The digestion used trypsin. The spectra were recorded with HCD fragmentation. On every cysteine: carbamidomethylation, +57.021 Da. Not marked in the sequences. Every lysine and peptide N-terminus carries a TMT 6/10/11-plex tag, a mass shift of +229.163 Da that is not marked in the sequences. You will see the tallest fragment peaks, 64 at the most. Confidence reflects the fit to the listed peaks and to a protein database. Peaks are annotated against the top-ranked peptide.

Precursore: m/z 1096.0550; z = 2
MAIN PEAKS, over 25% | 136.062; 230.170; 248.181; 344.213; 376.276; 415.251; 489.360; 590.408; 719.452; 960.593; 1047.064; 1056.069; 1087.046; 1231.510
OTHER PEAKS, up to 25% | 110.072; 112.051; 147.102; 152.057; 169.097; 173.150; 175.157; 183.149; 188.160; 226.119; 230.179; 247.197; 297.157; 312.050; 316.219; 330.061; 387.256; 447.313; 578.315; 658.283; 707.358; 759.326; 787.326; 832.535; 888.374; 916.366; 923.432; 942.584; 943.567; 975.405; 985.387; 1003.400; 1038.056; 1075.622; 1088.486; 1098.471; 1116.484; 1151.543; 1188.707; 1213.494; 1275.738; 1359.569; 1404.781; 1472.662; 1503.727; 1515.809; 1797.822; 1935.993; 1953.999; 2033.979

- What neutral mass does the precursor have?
  M = (m/z − 1.00728) × 2 = 2190.095 Da.

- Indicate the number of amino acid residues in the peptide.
  It contains 14 residues.

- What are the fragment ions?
  376.276 y1, 489.360 y2, 590.408 y3, 719.452 y4, 832.535 y5, 960.593 y6, 1075.622 y7, 1188.707 y8, 1275.738 y9, 1404.781 y10, 344.213 b1, 415.251 b2, 658.283 b3, 787.326 b4, 916.366 b5, 1003.400 b6, 1116.484 b7, 1231.510 b8, 1359.569 b9, 1472.662 b10, 942.584 y6-H2O, 943.567 y6-NH3, 1515.809 y11-H2O, 985.387 b6-H2O, 1098.471 b7-H2O, 1213.494 b8-H2O, 1797.822 b13-H2O, 316.219 a1, 387.256 a2, 759.326 a4, 888.374 a5, 975.405 a6, 1088.486 a7, 1047.064 precursor-H3PO4^2, 1087.046 precursor-H2O^2, 230.170 tag ion

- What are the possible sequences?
  NAY[+79.9663]EESLDQLETLK
Estimated probability: 0.99

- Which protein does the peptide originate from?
  Myosin-2 (MYH2, Q9UKX2), residues 1492 to 1505; number of other genes with the same peptide: 1.